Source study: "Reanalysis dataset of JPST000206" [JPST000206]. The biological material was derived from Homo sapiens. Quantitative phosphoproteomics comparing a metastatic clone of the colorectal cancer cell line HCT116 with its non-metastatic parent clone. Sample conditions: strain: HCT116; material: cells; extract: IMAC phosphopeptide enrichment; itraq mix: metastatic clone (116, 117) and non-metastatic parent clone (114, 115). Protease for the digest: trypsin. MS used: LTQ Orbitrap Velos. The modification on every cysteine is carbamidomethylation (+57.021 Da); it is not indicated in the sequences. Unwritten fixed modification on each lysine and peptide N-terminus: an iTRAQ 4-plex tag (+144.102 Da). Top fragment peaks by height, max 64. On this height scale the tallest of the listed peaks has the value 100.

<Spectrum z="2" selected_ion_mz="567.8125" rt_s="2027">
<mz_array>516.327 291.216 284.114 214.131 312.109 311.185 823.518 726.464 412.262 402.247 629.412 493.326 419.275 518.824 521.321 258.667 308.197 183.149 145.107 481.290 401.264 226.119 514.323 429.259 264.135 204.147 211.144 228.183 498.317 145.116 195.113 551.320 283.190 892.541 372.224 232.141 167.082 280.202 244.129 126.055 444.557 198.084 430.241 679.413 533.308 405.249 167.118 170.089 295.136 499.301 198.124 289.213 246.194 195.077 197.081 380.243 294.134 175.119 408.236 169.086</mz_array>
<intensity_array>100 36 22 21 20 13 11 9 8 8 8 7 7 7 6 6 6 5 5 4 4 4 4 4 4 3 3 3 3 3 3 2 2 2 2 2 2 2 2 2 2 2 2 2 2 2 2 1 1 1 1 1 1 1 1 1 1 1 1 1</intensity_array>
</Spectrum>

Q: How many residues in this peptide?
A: It contains 7 residues.

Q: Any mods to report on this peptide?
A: Modified: yes (phosphorylation on S1).

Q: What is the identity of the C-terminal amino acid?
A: Lysine, written K.

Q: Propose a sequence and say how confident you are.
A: S(ph)PPLPQK, probability 99%

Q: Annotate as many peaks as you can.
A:
intact tag: 145.107
int PP-CO: 167.118
int PL-CO: 183.149
int PP: 195.113
int PQ-CO: 198.124
int PL: 211.144
int PQ: 226.119
a1: 284.114
y1: 291.216
int PPL: 308.197
b2-H3PO4: 311.185
b1: 312.109
y2-H2O: 401.264
y2-NH3: 402.247
int PPLP: 405.249
b3-H3PO4: 408.236
y6++: 412.262
y2: 419.275
y3-H2O: 498.317
y3-NH3: 499.301
y3: 516.327
precursor-H3PO4++: 518.824
b4-H3PO4: 521.321
int PPLPQ: 533.308
y4: 629.412
y5: 726.464
y6: 823.518

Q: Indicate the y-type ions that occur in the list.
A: y1, y2, y3, y4, y5 and y6.

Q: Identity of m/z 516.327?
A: The ion observed at m/z 516.327 is y3. It represents the last 3 residues (PQK), charge 1+.

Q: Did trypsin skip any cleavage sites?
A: None were missed.